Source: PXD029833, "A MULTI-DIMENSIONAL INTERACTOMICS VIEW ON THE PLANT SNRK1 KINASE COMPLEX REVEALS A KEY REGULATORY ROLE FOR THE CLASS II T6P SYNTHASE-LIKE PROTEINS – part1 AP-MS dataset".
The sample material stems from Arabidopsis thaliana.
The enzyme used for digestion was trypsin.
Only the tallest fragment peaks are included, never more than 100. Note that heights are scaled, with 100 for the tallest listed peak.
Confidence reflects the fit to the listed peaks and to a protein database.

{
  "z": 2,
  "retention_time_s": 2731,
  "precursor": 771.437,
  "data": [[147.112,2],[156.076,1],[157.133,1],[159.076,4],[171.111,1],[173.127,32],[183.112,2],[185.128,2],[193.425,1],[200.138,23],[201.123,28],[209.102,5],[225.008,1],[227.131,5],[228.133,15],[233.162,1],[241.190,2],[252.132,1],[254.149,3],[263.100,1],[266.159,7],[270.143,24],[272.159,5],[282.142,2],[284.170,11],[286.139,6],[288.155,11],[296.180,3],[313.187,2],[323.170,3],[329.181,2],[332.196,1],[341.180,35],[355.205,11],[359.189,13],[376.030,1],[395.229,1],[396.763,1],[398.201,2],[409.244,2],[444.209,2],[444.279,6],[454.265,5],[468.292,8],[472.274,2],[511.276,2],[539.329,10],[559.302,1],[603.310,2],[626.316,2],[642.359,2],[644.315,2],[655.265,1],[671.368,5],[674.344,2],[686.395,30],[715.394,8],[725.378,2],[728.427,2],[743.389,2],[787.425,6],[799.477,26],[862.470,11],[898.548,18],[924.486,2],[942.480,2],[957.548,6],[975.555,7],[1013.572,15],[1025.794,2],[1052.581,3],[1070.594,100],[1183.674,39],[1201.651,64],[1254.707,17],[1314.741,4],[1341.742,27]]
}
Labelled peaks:
147.112,y1
157.133,int(AL-CO)
159.076,int(SA)
171.111,int(LG)
173.127,a2
183.112,b2-H2O
185.128,int(AL)
201.123,b2
209.102,int(AH)
254.149,int(LSA-H2O)
266.159,y2-H2O
270.143,b3-H2O
272.159,int(LSA)
284.170,y2
286.139,int(LGD)
288.155,b3
329.181,int(SALG)
332.196,int(IFA)
341.180,b4-H2O
355.205,y3
359.189,b4
444.279,a5
454.265,b5-H2O
468.292,y4
472.274,b5
511.276,b6-H2O
539.329,y5
626.316,b7-H2O
644.315,b7
671.368,y13++
686.395,y6
715.394,a8
725.378,b8-H2O
743.389,b8
799.477,y7
898.548,y8
1013.572,y9
1052.581,y10-H2O
1070.594,y10
1183.674,y11
1254.707,y12
1341.742,y13
Possible identities:
  SLSALGDVIFALAHK (confidence 99%)
Elemental formula: C71H116N18O20
Monoisotopic mass: 1540.8613 Da
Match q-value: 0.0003
Measured neutral mass: 1540.859 Da